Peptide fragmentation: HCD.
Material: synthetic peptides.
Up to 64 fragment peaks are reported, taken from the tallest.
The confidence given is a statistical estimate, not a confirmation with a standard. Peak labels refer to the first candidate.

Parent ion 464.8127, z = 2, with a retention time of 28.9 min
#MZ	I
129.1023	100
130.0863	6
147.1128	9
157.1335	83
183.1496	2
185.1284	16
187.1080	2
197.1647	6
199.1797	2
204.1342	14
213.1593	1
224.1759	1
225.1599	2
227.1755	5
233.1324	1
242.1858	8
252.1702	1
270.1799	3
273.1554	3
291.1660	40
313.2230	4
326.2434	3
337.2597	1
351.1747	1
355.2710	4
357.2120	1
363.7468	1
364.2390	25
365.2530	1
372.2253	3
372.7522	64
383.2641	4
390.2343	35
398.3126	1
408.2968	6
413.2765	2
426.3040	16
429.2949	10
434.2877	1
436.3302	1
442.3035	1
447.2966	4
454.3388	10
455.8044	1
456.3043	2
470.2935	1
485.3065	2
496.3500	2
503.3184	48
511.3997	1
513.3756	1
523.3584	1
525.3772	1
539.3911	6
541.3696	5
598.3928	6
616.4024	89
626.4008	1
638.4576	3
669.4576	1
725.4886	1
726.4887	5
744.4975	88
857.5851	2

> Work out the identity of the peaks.
mz,ion
147.1128,y1 +K
204.1342,y2 +G
291.1660,y3 +S
390.2343,y4 +V
503.3184,y5 +I
616.4024,y6 +L
744.4975,y7 +K
372.7522,y7^2
857.5851,y8 +I
429.2949,y8^2
185.1284,b2 +AI
313.2230,b3 +K
426.3040,b4 +L
539.3911,b5 +I
638.4576,b6 +V
725.4886,b7 +S
129.1023,y1-H2O
130.0863,y1-NH3
187.1080,y2-NH3
273.1554,y3-H2O
372.2253,y4-H2O
485.3065,y5-H2O
598.3928,y6-H2O
726.4887,y7-H2O
363.7468,y7-H2O^2
364.2390,y7-NH3^2
408.2968,b4-H2O
157.1335,a2
398.3126,a4
511.3997,a5
455.8044,p-H2O^2
456.3043,p-NH3^2
199.1797,internal LI-CO
213.1593,internal IV
227.1755,internal LI
242.1858,internal IK
326.2434,internal LIV
355.2710,internal IKL
357.2120,internal IVSG
413.2765,internal LIVS
454.3388,internal KLIV

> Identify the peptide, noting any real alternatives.
AIKLIVSGK
Probability: 99%

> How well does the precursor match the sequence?
We calculate m/z 464.8131, so the error is -0.9 ppm.

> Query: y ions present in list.
y1, y2, y3, y4, y5, y6, y7 and y8.

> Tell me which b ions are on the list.
b2, b3, b4, b5, b6 and b7.